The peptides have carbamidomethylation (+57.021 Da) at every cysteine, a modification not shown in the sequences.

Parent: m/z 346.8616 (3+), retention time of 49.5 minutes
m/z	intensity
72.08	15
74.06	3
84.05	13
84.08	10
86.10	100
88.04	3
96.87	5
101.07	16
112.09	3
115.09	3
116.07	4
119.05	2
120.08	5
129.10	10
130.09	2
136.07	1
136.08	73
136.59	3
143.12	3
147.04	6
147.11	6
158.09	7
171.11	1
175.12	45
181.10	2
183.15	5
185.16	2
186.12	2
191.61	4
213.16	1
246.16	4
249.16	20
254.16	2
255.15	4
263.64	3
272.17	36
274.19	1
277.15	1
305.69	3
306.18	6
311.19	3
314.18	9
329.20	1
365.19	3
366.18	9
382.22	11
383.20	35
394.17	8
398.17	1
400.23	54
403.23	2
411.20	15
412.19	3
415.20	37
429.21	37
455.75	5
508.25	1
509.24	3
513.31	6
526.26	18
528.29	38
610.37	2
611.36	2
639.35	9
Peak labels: 175.12 -> y1 +R | 272.17 -> y2 +P | 136.59 -> y2 2+ | 400.23 -> y3 +Q | 513.31 -> y4 +I | 610.37 -> y5 +P | 305.69 -> y5 2+ | 455.75 -> y8 2+ +GQD | 186.12 -> b2 +KG | 314.18 -> b3 +Q | 429.21 -> b4 +D | 526.26 -> b5 +P | 263.64 -> b5 2+ | 639.35 -> b6 +I | 158.09 -> y1-NH3 | 254.16 -> y2-H2O | 255.15 -> y2-NH3 | 382.22 -> y3-H2O | 383.20 -> y3-NH3 | 411.20 -> b4-H2O | 412.19 -> b4-NH3 | 508.25 -> b5-H2O | 509.24 -> b5-NH3 | 84.05 -> imm Q-NH3 | 84.08 -> imm K-NH3 | 86.10 -> imm L/I | 88.04 -> imm D | 101.07 -> imm Q | 112.09 -> imm R-NH3
Proposed sequence: KGQDPIQPR
Probability: 0.99
Modified residues: none; Precursor mass error: +1.1 ppm; Matched intensity: 61%; Cleavages seen: 8 of 8; Observed mass: 1037.563 Da; Residues whose order the peaks leave open: none

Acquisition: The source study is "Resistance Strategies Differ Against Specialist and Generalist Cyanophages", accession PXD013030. Sample conditions: organism: Synechococcus; treatment: cyanophage infection. The peptides come from proteins digested with trypsin. Instrument and fragmentation method: Q Exactive, HCD.